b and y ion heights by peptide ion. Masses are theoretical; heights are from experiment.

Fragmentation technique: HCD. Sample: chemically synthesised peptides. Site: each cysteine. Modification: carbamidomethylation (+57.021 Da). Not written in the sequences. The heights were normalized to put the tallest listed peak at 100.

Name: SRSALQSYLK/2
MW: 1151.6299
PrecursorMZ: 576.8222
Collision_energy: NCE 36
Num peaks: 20
147.113 73 y1
244.140 4 b2
258.150 2 b5++
260.197 43 y2
322.180 10 b6++
331.172 3 b3
365.696 15 b7++
402.210 7 b4
423.260 9 y3
447.227 1 b8++
510.292 12 y4
515.294 31 b5
638.351 3 y5
643.352 36 b6
730.384 96 b7
751.435 3 y6
822.472 3 y7
893.448 100 b8
909.504 12 y8
1006.532 30 b9

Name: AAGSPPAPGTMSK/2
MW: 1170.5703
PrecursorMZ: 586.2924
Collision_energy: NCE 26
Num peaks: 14
143.081 7 b2
200.103 4 b3
287.135 17 b4
384.188 3 b5
394.702 2 y8++
443.229 100 y9++
486.745 3 y10++
552.278 3 b7
620.307 11 y6
691.344 2 y7
788.397 18 y8
885.450 57 y9
972.482 1 y10
1029.503 5 y11

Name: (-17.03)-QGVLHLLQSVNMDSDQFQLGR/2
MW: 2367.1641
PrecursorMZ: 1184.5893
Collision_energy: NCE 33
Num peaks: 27
175.119 4 y1
232.140 7 y2
345.224 6 y3
473.283 5 y4
518.272 100 b5
620.352 5 y5
631.356 49 b6
744.440 21 b7
748.410 26 y6
863.437 2 y7
872.499 13 b8
950.469 22 y8
959.531 3 b9
994.486 4 y17++
1058.599 1 b10
1065.496 5 y9
1172.642 3 b11
1196.536 5 y10
1303.683 1 b12
1310.579 14 y11
1409.648 6 y12
1418.710 2 b13
1496.680 18 y13
1620.769 1 b15
1624.738 12 y14
1737.823 15 y15
1850.906 7 y16

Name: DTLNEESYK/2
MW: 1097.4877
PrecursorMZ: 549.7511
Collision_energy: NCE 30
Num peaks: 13
147.113 17 y1
217.082 43 b2
310.176 12 y2
330.166 3 b3
397.208 23 y3
441.714 9 y7++
444.209 2 b4
492.238 2 y8++
526.251 21 y4
573.251 3 b5
655.293 35 y5
769.336 100 y6
882.420 67 y7

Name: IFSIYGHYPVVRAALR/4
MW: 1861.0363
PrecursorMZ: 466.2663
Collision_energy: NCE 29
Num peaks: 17
175.119 4 y1
261.160 13 b2
348.192 3 b3
394.568 13 y10+++
413.575 12 y11+++
441.288 23 y8++
467.930 49 y12+++
505.625 17 y13+++
522.819 26 y9++
534.635 80 y14+++
583.658 59 y15+++
591.349 23 y10++
619.859 67 y11++
701.391 100 y12++
757.933 11 y13++
801.449 7 y14++
881.568 2 y8

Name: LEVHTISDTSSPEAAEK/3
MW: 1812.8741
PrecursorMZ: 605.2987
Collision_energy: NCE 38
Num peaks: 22
147.113 20 y1
240.134 7 b4++
243.134 27 b2
276.155 16 y2
290.658 1 b5++
322.666 53 y6++
347.193 28 y3
366.182 10 y7++
418.230 52 y4
448.230 4 b8++
479.261 23 b4
547.272 27 y5
580.309 35 b5
644.325 100 y6
693.393 15 b6
731.357 33 y7
780.425 8 b7
818.389 21 y8
895.452 18 b8
919.437 4 y9
996.500 3 b9
1034.464 1 y10